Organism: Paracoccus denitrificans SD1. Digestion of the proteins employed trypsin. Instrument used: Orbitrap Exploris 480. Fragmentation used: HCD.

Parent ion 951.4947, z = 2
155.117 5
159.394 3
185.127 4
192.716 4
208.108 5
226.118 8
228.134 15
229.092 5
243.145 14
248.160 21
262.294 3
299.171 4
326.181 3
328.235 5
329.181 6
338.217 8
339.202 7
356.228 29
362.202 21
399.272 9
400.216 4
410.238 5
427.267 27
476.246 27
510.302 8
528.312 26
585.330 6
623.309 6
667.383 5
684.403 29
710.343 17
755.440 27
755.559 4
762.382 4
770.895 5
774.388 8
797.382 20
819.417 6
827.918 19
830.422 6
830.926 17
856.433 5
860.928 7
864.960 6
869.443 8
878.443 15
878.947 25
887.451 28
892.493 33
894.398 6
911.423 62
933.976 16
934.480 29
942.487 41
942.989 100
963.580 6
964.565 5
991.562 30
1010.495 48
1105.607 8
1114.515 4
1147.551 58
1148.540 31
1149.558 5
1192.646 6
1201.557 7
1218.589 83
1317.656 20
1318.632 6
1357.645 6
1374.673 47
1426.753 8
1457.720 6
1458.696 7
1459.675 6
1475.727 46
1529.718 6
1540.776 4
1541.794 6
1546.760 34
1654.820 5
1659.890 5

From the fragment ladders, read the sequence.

The precursor appears at m/z 951.4947 with charge 2+; its neutral mass is 1900.975 Da.

Series: y; read from: C-terminus; start: water plus a proton (19.018):
y2 248.160: +229.142 = possibly K + T
y3 362.202: +114.042 = N
y4 476.246: +114.044 = N
y5 623.309: +147.063 = F
y6 710.343: +87.034 = S
y7 797.382: +87.039 = S
y8 911.423: +114.041 = N
y9 1010.495: +99.072 = V
y10 1147.551: +137.056 = H
y11 1218.589: +71.038 = A
y12 1317.656: +99.067 = V
y13 1374.673: +57.017 = G
y14 1475.727: +101.054 = T
y15 1546.760: +71.033 = A
Taking the last y ion from MH+ leaves 355.22 = unidentified residues

b-ion ladder, read starting at the N-terminus, from a single proton (1.007):
b2 243.145: +242.138 = possibly E + L/I, or K + N
b3 356.228: +113.083 = L/I
b4 427.267: +71.039 = A
b5 528.312: +101.045 = T
b6 585.330: +57.018 = G
b7 684.403: +99.073 = V
b8 755.440: +71.037 = A
b9 892.493: +137.053 = H
b10 991.562: +99.069 = V
b11 1105.607: +114.045 = N
b12 1192.646: +87.039 = S
b14 1426.753: +234.107 = possibly A + Y, or F + S, or H + P
b15 1540.776: +114.023 = N
b16 1654.820: +114.044 = N
Taking water and the last b ion from MH+ leaves 229.15 = possibly K + T

These singly charged ions give only part of the sequence: [242.138]LATGVAHVNSSFNN[229.142]. Read L as L or I.

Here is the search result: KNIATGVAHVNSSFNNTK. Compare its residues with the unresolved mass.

- KN: calculated 242.138, observed 242.138
- TK: calculated 229.143, observed 229.142
Total: 1900.976 Da calculated, 1900.975 Da from the precursor.

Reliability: secure
Peak annotations:
int IA 185.127
b2-NH3+ 226.118
int NI 228.134
int NN 229.092
b2+ 243.145
y2+ 248.160
int NIA 299.171
a3+ 328.235
int ATGV 329.181
b3-H2O+ 338.217
b3-NH3+ 339.202
b3+ 356.228
y3+ 362.202
a4+ 399.272
int NIAT 400.216
b4-NH3+ 410.238
b4+ 427.267
y4+ 476.246
b5-H2O+ 510.302
b5+ 528.312
b6+ 585.330
y5+ 623.309
b7-NH3+ 667.383
b7+ 684.403
y6+ 710.343
b8+ 755.440
b15-NH3++ 762.382
b15++ 770.895
y7+ 797.382
b16-NH3++ 819.417
b16++ 827.918
y16++ 830.422
b17-H2O++ 869.443
b17++ 878.443
y17-NH3++ 878.947
y17++ 887.451
b9+ 892.493
y8-NH3+ 894.398
y8+ 911.423
precursor-H2O++ 942.487
precursor-NH3++ 942.989
b10+ 991.562
y9+ 1010.495
b11+ 1105.607
y10+ 1147.551
b12+ 1192.646
y11-NH3+ 1201.557
y11+ 1218.589
y12+ 1317.656
y13-NH3+ 1357.645
y13+ 1374.673
b14+ 1426.753
y14-H2O+ 1457.720
y14-NH3+ 1458.696
y14+ 1475.727
y15-NH3+ 1529.718
b15+ 1540.776
y15+ 1546.760
b16+ 1654.820